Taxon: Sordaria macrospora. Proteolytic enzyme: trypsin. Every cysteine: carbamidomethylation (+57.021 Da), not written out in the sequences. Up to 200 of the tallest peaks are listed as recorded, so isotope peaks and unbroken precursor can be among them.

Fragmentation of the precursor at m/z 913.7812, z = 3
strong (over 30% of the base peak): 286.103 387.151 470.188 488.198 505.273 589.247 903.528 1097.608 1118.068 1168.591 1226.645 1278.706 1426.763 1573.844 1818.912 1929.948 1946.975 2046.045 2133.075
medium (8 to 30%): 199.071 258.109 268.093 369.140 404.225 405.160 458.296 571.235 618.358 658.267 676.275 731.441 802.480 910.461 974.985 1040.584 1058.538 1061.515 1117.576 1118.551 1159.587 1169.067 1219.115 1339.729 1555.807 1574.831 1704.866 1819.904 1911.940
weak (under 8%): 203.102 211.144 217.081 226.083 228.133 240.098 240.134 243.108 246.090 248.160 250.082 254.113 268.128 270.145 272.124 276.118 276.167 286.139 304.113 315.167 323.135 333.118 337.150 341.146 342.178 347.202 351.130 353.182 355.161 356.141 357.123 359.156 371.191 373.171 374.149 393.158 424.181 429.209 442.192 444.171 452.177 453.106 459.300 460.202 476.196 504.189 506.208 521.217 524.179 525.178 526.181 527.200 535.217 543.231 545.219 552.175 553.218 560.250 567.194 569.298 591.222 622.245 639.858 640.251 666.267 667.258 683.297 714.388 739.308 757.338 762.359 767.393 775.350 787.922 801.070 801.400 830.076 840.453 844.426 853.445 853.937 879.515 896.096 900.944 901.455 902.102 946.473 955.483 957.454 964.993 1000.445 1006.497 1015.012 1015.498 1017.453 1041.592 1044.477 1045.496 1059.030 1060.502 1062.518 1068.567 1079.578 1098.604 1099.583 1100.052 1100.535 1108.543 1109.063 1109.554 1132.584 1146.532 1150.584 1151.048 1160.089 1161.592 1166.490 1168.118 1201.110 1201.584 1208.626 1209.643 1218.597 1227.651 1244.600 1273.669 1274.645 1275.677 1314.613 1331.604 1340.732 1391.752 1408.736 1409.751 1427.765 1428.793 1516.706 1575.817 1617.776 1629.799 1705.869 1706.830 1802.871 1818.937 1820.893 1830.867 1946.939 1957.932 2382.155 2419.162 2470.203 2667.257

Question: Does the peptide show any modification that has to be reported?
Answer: Yes, as follows: acetylation on the N-terminus.

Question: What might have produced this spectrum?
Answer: (+42.01)-SSSTTTSVQNMFSLEGHTALITGATR (0.99)

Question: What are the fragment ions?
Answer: b2-H2O (199.071); internal-TT (203.102); b2 (217.081); internal-VQ (228.133); internal-QN (243.108); internal-NM (246.090); a3 (276.118); y2 (276.167); b3-H2O (286.103); b3 (304.113); internal-SVQ (315.167); internal-VQN (342.178); y3 (347.202); internal-QNM (374.149); b4-H2O (387.151); internal-NMF (393.158); y4 (404.225); b4 (405.160); internal-SVQN (429.209); b5-H2O (488.198); y5 (505.273); b5 (506.208); internal-QNMF (521.217); b6-H2O (589.247); y6 (618.358); b7-H2O (676.275); y7 (731.441); b8-H2O (775.350); y8 (802.480); y16-NH3^2 (844.426); y17-H2O^2 (900.944); y17-NH3^2 (901.455); y9 (903.528); y18-H2O^2 (964.993); y19-NH3^2 (1015.012); b10-H2O (1017.453); y10 (1040.584); y10+i (1041.592); y20-NH3^2 (1058.538); y11 (1097.608); y11+i (1098.604); y21-NH3^2 (1109.063); y21^2 (1117.576); y22-NH3^2 (1159.587); y22-NH3^2+i (1160.089); b11 (1166.490); y12-H2O (1208.626); y23^2 (1218.597); y12 (1226.645); y12+i (1227.651); y13 (1339.729); y13+i (1340.732); y14-H2O (1408.736); y14-H2O+i (1409.751); y14 (1426.763); y14+i (1427.765); y15-H2O (1555.807); y15 (1573.844); y16 (1704.866); y16+i (1705.869); y17 (1818.912); y17+i (1819.904); y17+2i (1820.893); y18-NH3 (1929.948); y18 (1946.975); y19 (2046.045); y20 (2133.075); y23-NH3 (2419.162)
Probable co-eluting peptide: GSIDSLFVVTTM(+15.99)GKQPEEQQAIPLIDTAVEHGVK (4+, m/z 914.22): b4 (373.171); b5 (460.202); y8 (840.453); y9 (955.483); y10 (1068.567); y12 (1278.706)